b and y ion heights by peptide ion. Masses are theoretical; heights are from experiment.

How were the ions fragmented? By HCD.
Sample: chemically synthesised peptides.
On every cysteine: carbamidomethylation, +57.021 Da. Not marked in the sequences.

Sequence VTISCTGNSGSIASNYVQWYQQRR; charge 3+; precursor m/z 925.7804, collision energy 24
175.119 2 y1
201.123 57 b2
314.207 9 b3
375.704 4 y5^2
401.239 11 b4
468.744 3 y6^2
532.773 4 y7^2
561.270 3 b5
662.318 2 b6
663.839 2 y9^2
720.860 2 y10^2
764.376 6 y11^2
799.895 14 y12^2
833.382 3 b8
856.437 11 y13^2
899.953 8 y14^2
928.464 34 y15^2
971.980 35 y16^2
1029.001 18 y17^2
1057.512 70 y18^2
1108.036 74 y19^2
1177.552 4 b12
1188.051 52 y20^2
1231.567 100 y21^2
1288.109 29 y22^2

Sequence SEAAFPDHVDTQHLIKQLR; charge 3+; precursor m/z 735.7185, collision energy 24
175.119 2 y1
217.082 14 b2
288.119 19 b3
288.203 1 y2
359.156 21 b4
385.766 1 y6^2
416.262 1 y3
454.295 4 y7^2
506.225 11 b5
544.357 3 y4
568.849 7 y9^2
603.277 1 b6
626.362 1 y10^2
657.441 5 y5
675.896 1 y11^2
718.304 4 b7
718.315 4 b13^2
744.426 9 y12^2
770.525 4 y6
774.857 4 b14^2
801.939 3 y13^2
831.400 2 b15^2
850.466 100 y14^2
855.363 1 b8
895.447 1 b16^2
907.584 1 y7
924.000 24 y15^2
954.432 1 b9
959.518 12 y16^2
995.037 14 y17^2
1016.018 1 b18^2
1069.458 2 b10
1136.690 1 y9
1251.717 1 y10
1298.565 1 b12

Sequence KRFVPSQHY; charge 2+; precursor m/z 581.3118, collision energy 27
182.081 4 y1
285.203 4 b2
319.140 39 y2
490.775 100 b8^2
531.340 25 b4
631.283 28 y5
715.425 7 b6
843.484 56 b7

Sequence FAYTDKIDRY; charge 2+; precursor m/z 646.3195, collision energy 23
182.081 50 y1
219.113 23 b2
338.182 14 y2
537.267 100 y8^2
555.783 52 b9^2
566.293 25 y4
572.785 42 y9^2
598.251 10 b5
694.388 21 y5
809.415 24 y6
910.463 37 y7
1073.526 33 y8

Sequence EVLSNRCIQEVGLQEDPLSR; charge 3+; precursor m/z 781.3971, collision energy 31
175.119 8 y1
229.118 22 b2
236.648 3 y4^2
262.151 6 y2
342.202 3 b3
375.235 2 y3
422.712 3 y7^2
429.234 1 b4
430.208 2 b7^2
472.288 100 y4
479.254 1 y8^2
486.750 2 b8^2
507.764 1 y9^2
550.779 8 b9^2
557.299 1 y10^2
587.315 16 y5
615.301 14 b10^2
664.835 1 b11^2
693.346 3 b12^2
699.378 3 b6
716.357 30 y6
749.888 2 b13^2
844.416 32 y7
859.409 6 b7
900.457 2 y15^2
957.479 13 y16^2
957.500 13 y8
972.493 11 b8
984.478 1 b17^2
1000.995 11 y17^2
1014.521 54 y9
1057.537 15 y18^2
1084.536 1 b19^2
1100.552 10 b9
1113.590 9 y10
1229.594 14 b10
1242.632 6 y11
1328.663 5 b11
1370.691 2 y12
1385.684 7 b12
1498.768 2 b13
1643.806 1 y14

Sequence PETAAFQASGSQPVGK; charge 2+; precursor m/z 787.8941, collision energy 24
204.134 36 y2
227.103 62 b2
328.150 41 b3
399.187 67 b4
400.255 100 y4
470.225 85 b5
617.293 42 b6
672.367 23 y7
745.352 25 b7
759.400 92 y8
830.437 88 y9
958.495 59 y10
1047.474 53 b11
1105.564 95 y11
1175.533 28 b12
1247.638 46 y13
1348.686 30 y14
1371.654 31 b14